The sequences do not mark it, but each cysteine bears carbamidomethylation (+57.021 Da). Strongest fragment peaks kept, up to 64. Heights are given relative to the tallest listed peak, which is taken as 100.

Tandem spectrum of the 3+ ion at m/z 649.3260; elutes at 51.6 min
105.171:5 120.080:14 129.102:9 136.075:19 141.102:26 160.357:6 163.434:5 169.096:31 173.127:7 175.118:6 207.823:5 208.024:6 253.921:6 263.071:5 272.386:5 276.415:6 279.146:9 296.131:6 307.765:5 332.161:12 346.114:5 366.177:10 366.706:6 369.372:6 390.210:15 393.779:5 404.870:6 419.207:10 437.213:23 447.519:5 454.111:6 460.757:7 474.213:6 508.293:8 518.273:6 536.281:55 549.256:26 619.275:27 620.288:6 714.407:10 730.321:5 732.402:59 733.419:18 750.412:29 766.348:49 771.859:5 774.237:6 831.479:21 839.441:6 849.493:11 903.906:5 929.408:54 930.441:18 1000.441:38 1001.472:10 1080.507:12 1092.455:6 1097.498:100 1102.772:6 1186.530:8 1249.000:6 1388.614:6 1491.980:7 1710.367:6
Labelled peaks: 175.118 -> y1 +R, 390.210 -> y3 +SQ, 619.275 -> y5 +ND, 766.348 -> y6 +F, 929.408 -> y7 +Y, 1000.441 -> y8 +A, 1097.498 -> y9 +P, 549.256 -> y9++, 279.146 -> b2 +[Acetyl]-VH, 366.177 -> b3 +S, 437.213 -> b4 +A, 536.281 -> b5 +V, 750.412 -> b7 +IT, 849.493 -> b8 +V, 419.207 -> b4-H2O, 518.273 -> b5-H2O, 732.402 -> b7-H2O, 366.706 -> b7-H2O++, 831.479 -> b8-H2O, 141.102 -> internal-PA-CO, 169.096 -> internal-PA, 332.161 -> internal-PAY, 120.080 -> Imm-F, 136.075 -> Imm-Y
Peptide: [Acetyl]-VHSAVITVPAYFNDSQR (confidence 0.90)
Mods: acetylation on the N-terminus; Chemical formula: C87H132N24O27; Precursor error: -6.8 ppm; Explained intensity: 71%; Cleavages seen: 12 of 16; Protein match: Heat shock-related 70 kDa protein 2 (HSPA2, P54652); Observed mass: 1944.956 Da; Stretches of unproven order: V1-H2, I6-T7, N13-D14, S15-Q16

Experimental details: In terms of species, the sample is from Homo sapiens. Proteins were digested with trypsin. The method of fragmentation was HCD.